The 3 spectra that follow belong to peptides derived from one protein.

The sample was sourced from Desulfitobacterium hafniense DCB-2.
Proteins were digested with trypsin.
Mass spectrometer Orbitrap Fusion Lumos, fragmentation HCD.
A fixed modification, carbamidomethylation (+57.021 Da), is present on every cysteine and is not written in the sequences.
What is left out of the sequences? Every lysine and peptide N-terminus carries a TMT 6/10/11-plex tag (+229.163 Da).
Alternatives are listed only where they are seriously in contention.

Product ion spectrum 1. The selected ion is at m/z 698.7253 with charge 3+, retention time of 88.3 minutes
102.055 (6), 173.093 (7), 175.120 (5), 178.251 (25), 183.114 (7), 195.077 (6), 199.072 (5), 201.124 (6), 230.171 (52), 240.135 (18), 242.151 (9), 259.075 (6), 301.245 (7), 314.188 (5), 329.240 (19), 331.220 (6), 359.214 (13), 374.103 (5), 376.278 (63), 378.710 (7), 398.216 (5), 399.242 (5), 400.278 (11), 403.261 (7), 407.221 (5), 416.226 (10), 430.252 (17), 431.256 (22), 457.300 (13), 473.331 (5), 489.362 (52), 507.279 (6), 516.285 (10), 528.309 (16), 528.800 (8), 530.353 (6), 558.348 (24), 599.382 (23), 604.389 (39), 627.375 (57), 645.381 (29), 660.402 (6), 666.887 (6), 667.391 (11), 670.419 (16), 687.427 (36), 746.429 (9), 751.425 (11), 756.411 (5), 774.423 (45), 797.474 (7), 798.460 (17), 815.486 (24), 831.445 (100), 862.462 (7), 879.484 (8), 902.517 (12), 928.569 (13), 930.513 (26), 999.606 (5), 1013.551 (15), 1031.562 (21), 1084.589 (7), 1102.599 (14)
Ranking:
#1 VAGTSQ(+0.98)GVTALQM(+15.99)DIK	0.99
Ions assigned:
102.055 6 n/a
173.093 7 internal TA
175.120 5 n/a
178.251 25 n/a
183.114 7 internal VT-H2O
195.077 6 n/a
199.072 5 n/a
201.124 6 internal VT
230.171 52 tag ion
240.135 18 n/a
242.151 9 internal LQ
259.075 6 n/a
301.245 7 a1
314.188 5 n/a
329.240 19 b1
331.220 6 n/a
359.214 13 n/a
374.103 5 n/a
376.278 63 y1
378.710 7 n/a
398.216 5 n/a
399.242 5 n/a
400.278 11 b2
403.261 7 n/a
407.221 5 n/a
416.226 10 n/a
430.252 17 n/a
431.256 22 n/a
457.300 13 b3
473.331 5 n/a
489.362 52 y2
507.279 6 n/a
516.285 10 n/a
528.309 16 n/a
528.800 8 n/a
530.353 6 a4
558.348 24 b4
599.382 23 n/a
604.389 39 y3
627.375 57 b5-H2O
645.381 29 b5
660.402 6 n/a
666.887 6 n/a
667.391 11 n/a
670.419 16 n/a
687.427 36 y4-CH4SO
746.429 9 a6
751.425 11 y4
756.411 5 b6-H2O
774.423 45 b6
797.474 7 n/a
798.460 17 n/a
815.486 24 y5-CH4SO
831.445 100 b7
862.462 7 y5-NH3
879.484 8 y5
902.517 12 a8
928.569 13 y6-CH4SO
930.513 26 b8
999.606 5 y7-CH4SO
1013.551 15 b9-H2O
1031.562 21 b9
1084.589 7 b10-H2O
1102.599 14 b10

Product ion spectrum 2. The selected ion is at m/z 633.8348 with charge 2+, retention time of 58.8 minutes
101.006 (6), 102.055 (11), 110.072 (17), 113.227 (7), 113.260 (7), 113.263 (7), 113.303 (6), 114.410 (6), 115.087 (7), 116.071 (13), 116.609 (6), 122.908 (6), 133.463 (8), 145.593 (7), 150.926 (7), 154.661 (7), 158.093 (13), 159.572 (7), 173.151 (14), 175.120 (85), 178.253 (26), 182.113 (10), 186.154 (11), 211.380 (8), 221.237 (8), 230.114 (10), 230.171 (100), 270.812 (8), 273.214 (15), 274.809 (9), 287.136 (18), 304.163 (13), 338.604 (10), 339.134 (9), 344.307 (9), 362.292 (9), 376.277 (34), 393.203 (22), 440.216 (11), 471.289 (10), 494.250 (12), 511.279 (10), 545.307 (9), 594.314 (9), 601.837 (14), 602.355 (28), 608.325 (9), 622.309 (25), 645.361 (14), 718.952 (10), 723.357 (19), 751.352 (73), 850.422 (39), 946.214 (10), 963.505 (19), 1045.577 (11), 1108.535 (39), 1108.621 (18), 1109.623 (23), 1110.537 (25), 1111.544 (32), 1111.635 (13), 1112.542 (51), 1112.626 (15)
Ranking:
#1 M(+31.99)TQEVLER	0.90
Ions assigned:
101.006 6 n/a
102.055 11 Imm-E
110.072 17 n/a
113.227 7 n/a
113.260 7 n/a
113.263 7 n/a
113.303 6 n/a
114.410 6 n/a
115.087 7 n/a
116.071 13 n/a
116.609 6 n/a
122.908 6 n/a
133.463 8 n/a
145.593 7 n/a
150.926 7 n/a
154.661 7 n/a
158.093 13 y1-NH3
159.572 7 n/a
173.151 14 n/a
175.120 85 y1
178.253 26 n/a
182.113 10 n/a
186.154 11 n/a
211.380 8 n/a
221.237 8 n/a
230.114 10 n/a
230.171 100 tag ion
270.812 8 n/a
273.214 15 n/a
274.809 9 n/a
287.136 18 y2-NH3
304.163 13 y2
338.604 10 n/a
339.134 9 n/a
344.307 9 n/a
362.292 9 n/a
376.277 34 n/a
393.203 22 b1
440.216 11 n/a
471.289 10 n/a
494.250 12 b2
511.279 10 n/a
545.307 9 n/a
594.314 9 a3
601.837 14 n/a
602.355 28 n/a
608.325 9 n/a
622.309 25 b3
645.361 14 y5
718.952 10 n/a
723.357 19 a4
751.352 73 b4
850.422 39 b5
946.214 10 n/a
963.505 19 b6
1045.577 11 n/a
1108.535 39 n/a
1108.621 18 n/a
1109.623 23 n/a
1110.537 25 n/a
1111.544 32 n/a
1111.635 13 n/a
1112.542 51 n/a
1112.626 15 n/a

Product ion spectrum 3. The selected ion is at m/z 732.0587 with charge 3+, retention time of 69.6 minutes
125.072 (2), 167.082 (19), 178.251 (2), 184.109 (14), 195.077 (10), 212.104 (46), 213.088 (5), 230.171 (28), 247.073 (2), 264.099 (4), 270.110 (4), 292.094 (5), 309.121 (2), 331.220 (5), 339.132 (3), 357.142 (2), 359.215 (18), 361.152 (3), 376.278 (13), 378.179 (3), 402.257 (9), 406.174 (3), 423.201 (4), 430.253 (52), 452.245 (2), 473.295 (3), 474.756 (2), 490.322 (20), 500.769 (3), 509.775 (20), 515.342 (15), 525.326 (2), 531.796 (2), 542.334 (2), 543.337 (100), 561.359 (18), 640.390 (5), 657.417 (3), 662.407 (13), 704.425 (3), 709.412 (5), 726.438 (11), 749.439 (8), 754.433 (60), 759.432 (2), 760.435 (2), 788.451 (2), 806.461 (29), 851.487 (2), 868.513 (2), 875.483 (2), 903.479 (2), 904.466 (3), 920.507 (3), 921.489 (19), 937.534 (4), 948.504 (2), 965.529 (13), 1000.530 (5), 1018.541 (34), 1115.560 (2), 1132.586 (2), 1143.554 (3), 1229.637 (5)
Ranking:
#1 EALPNPNPNPN(+0.98)GSTANK	0.99
Ions assigned:
125.072 2 n/a
167.082 19 n/a
178.251 2 n/a
184.109 14 internal PN-CO
195.077 10 n/a
212.104 46 internal PN
213.088 5 internal PN(+0.98)
230.171 28 tag ion
247.073 2 n/a
264.099 4 n/a
270.110 4 internal PN(+0.98)G
292.094 5 n/a
309.121 2 n/a
331.220 5 a1
339.132 3 n/a
357.142 2 internal PN(+0.98)GS
359.215 18 b1
361.152 3 n/a
376.278 13 y1
378.179 3 n/a
402.257 9 a2
406.174 3 n/a
423.201 4 internal PNPN
430.253 52 b2
452.245 2 y7-H2O 2+
473.295 3 y2-NH3
474.756 2 n/a
490.322 20 y2
500.769 3 y8-H2O 2+
509.775 20 y8 2+
515.342 15 a3
525.326 2 b3-H2O
531.796 2 n/a
542.334 2 n/a
543.337 100 b3
561.359 18 y3
640.390 5 b4
657.417 3 n/a
662.407 13 y4
704.425 3 n/a
709.412 5 n/a
726.438 11 a5
749.439 8 y5
754.433 60 b5
759.432 2 n/a
760.435 2 n/a
788.451 2 y6-H2O
806.461 29 y6
851.487 2 b6
868.513 2 n/a
875.483 2 n/a
903.479 2 y7-H2O
904.466 3 y7-NH3
920.507 3 n/a
921.489 19 y7
937.534 4 a7
948.504 2 b7-NH3
965.529 13 b7
1000.530 5 y8-H2O
1018.541 34 y8
1115.560 2 y9-NH3
1132.586 2 y9
1143.554 3 n/a
1229.637 5 y10

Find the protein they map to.
Polyribonucleotide nucleotidyltransferase (pnp, B8FR00).

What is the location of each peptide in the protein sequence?
MTQEVLER (1-8), VAGTSQGVTALQMDIK (500-515), EALPNPNPNPNGSTANK (702-718).

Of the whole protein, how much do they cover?
41 of its 723 residues (6%).